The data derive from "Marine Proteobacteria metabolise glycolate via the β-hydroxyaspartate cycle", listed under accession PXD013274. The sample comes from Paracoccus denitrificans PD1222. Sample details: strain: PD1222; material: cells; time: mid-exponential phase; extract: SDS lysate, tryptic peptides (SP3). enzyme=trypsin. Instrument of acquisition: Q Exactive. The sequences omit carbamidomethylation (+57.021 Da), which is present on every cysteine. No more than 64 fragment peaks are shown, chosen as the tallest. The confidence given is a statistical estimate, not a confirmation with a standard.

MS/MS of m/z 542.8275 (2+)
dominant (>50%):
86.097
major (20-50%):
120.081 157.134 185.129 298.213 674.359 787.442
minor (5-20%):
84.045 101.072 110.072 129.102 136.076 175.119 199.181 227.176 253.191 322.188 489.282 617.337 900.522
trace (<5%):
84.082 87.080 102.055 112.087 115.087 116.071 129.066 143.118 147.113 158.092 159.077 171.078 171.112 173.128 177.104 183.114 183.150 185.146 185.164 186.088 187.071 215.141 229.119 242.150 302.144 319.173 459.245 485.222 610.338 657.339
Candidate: ALLLGQGLSGR (secure)
Modifications: none; Formula: C47H85N15O14; Theoretical neutral mass: 1083.6400 Da; Precursor mass error: +0.4 ppm; Explained intensity: 78%; Observed mass: 1083.640 Da
Annotated peaks: 84.045 -> imm Q-NH3; 86.097 -> imm L/I; 101.072 -> imm Q; 112.087 -> imm R-NH3; 143.118 -> internal LG-CO; 157.134 -> a2+; 158.092 -> y1-NH3+; 171.112 -> internal LG; 175.119 -> y1+; 185.129 -> b2+; 186.088 -> internal GQ; 199.181 -> internal LL-CO; 227.176 -> internal LL; 298.213 -> b3+; 302.144 -> y3-NH3+; 319.173 -> y3+; 489.282 -> y5+; 617.337 -> y6+; 674.359 -> y7+; 787.442 -> y8+; 900.522 -> y9+